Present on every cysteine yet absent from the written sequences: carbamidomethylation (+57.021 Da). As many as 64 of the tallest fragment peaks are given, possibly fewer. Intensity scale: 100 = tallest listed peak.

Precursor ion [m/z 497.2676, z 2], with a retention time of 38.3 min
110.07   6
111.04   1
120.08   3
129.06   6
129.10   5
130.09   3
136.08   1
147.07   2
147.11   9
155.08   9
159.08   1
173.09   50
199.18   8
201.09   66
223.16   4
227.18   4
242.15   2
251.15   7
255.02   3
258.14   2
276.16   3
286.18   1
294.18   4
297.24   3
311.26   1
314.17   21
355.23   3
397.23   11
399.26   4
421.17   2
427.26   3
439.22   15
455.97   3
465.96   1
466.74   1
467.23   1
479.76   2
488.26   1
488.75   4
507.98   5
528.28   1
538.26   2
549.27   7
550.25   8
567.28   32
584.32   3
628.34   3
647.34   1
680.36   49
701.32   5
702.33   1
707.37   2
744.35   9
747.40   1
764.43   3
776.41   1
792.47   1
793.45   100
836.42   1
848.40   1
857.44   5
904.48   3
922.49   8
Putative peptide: AELIQYQ[+0.9840]K, 99%
Modified residues: deamidation on Q7; Error: +2.8 ppm; Matched intensity: 80%; Bonds covered: 7 of 7; Species: Homo sapiens
Peaks accounted for: 129.10 y1-H2O; 130.09 y1-NH3; 136.08 immonium Y; 147.11 y1; 173.09 a2; 199.18 int. LI-CO; 201.09 b2; 227.18 int. LI; 242.15 int. IQ; 258.14 y2-H2O; 276.16 y2; 286.18 a3; 314.17 b3; 355.23 int. LIQ; 397.23 y6++; 399.26 a4; 421.17 int. QYQ[+0.9840]; 427.26 b4; 439.22 y3; 488.26 prec-H2O++; 488.75 prec-NH3++; 549.27 y4-H2O; 550.25 y4-NH3; 567.28 y4; 680.36 y5; 793.45 y6; 904.48 y7-H2O; 922.49 y7

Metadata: The sample under study is from Homo sapiens. Peptides were produced with trypsin as the protease. How were the ions fragmented? By HCD.